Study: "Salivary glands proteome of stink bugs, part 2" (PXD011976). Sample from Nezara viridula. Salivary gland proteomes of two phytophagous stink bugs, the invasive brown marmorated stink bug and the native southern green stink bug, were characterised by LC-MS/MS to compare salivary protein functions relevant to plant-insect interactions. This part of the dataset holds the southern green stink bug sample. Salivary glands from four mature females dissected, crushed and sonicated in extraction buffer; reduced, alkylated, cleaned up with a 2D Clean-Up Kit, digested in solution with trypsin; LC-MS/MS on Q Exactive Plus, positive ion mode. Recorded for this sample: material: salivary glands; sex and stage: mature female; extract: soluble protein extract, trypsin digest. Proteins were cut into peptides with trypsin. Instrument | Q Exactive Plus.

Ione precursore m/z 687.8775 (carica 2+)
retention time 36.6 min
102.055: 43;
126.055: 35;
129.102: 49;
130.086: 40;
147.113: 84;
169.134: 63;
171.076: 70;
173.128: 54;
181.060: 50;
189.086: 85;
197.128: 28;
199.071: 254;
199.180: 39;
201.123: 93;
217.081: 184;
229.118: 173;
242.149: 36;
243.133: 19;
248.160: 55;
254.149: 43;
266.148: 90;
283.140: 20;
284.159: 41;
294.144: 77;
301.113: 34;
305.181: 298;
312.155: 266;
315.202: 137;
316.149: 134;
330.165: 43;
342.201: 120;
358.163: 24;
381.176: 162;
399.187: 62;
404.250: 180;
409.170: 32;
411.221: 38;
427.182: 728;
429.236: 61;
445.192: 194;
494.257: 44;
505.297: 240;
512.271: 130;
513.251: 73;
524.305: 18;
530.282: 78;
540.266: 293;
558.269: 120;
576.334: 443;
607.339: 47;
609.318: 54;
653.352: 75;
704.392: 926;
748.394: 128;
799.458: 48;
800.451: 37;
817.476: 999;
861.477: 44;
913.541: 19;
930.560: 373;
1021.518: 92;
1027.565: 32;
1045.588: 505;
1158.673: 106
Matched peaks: 147.113 -> y(1) +K, 248.160 -> y(2) +T, 305.181 -> y(3) +G, 404.250 -> y(4) +V, 505.297 -> y(5) +T, 576.334 -> y(6) +A, 704.392 -> y(7) +Q, 817.476 -> y(8) +I, 930.560 -> y(9) +L, 1045.588 -> y(10) +N(+0.98), 1158.673 -> y(11) +L, 217.081 -> b(2) +ES, 330.165 -> b(3) +L, 445.192 -> b(4) +N(+0.98), 129.102 -> y(1)-H2O, 130.086 -> y(1)-NH3, 800.451 -> y(8)-NH3, 913.541 -> y(9)-NH3, 199.071 -> b(2)-H2O, 312.155 -> b(3)-H2O, 427.182 -> b(4)-H2O, 540.266 -> b(5)-H2O, 653.352 -> b(6)-H2O, 102.055 -> a(1), 189.086 -> a(2), 173.128 -> internal SL-CO, 201.123 -> internal SL, 229.118 -> internal LN(+0.98), 242.149 -> internal IQ, 316.149 -> internal SLN(+0.98), 342.201 -> internal LN(+0.98)L, 429.236 -> internal SLN(+0.98)L
Shortlist:
  ESLN(+0.98)LIQATVGTK	99%
Molecular formula: C59H103N15O22; Calculated monoisotopic mass: 1373.7402 Da; Protein's organism: Nezara viridula; Precursor neutral mass: 1373.740 Da; Order not shown by the fragments: E1-S2